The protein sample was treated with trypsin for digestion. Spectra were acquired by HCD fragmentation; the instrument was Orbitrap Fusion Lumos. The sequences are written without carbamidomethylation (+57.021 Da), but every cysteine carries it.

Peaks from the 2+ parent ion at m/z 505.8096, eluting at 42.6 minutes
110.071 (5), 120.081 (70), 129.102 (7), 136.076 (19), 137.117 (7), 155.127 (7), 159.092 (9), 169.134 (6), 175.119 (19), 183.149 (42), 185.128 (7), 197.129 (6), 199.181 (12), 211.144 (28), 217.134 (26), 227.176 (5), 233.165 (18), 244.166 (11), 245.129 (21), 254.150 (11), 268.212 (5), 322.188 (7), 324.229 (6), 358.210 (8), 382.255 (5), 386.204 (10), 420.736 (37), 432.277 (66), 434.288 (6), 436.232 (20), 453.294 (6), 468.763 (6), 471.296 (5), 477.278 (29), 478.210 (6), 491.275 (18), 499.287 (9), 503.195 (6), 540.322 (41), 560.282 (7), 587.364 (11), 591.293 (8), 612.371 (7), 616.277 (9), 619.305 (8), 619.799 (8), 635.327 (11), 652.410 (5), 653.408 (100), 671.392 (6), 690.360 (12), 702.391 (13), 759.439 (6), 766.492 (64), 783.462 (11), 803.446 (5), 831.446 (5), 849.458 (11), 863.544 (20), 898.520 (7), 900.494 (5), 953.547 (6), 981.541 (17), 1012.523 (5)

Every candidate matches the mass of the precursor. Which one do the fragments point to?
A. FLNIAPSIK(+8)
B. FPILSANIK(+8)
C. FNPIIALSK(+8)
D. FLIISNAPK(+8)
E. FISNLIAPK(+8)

Answer: B

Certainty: 99%
Ion assignments: 120.081 is F immonium; 137.117 is y1-H2O; 155.127 is y1; 183.149 is int(PI-CO); 199.181 is int(IL-CO); 211.144 is int(PI); 217.134 is a2; 227.176 is int(IL); 245.129 is b2; 268.212 is y2; 324.229 is int(PIL); 358.210 is b3; 382.255 is y3; 386.204 is int(LSAN); 432.277 is y8 2+; 453.294 is y4; 471.296 is b4; 540.322 is y5; 653.408 is y6; 766.492 is y7; 863.544 is y8